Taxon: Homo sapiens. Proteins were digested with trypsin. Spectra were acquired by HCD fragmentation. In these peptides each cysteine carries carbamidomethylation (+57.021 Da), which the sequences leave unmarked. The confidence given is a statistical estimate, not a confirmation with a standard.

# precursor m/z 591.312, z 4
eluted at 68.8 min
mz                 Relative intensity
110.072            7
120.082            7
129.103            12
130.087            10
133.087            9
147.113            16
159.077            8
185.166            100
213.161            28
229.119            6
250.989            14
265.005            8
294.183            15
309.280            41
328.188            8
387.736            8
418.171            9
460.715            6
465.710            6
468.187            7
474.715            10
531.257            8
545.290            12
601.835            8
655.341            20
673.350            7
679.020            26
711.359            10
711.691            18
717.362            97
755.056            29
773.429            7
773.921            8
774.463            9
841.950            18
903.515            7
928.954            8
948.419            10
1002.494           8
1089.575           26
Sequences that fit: {"VLDASGHHETLIGEEQRPVFK": "99%"}
Modifications: none; Formula: C104H164N30O33; Theoretical neutral mass: 2361.2077 Da; Intensity explained: 71%; Bond coverage: 11 of 20; From protein: KICSTOR complex protein ITFG2 (ITFG2, Q969R8); Residues: 100-120; Measured neutral mass: 2361.219 Da
Annotation: 185.166 [a(2)], 717.362 [y(19)+++], 755.056 [y(20)+++], 213.161 [b(2)], 679.020 [y(18)+++], 1089.575 [y(9)], 655.341 [y(17)+++], 841.950 [y(14)++], 147.113 [y(1)], 294.183 [y(2)], 129.103 [y(1)-H2O], 545.290 [y(9)++], 130.087 [y(1)-NH3], 774.463 [y(6)], 387.736 [y(6)++], 601.835 [y(10)++], 159.077 [internal-AS], 328.188 [b(3)], 110.072 [imm(H)], 903.515 [y(7)], 120.082 [imm(F)], 229.119 [internal-LD]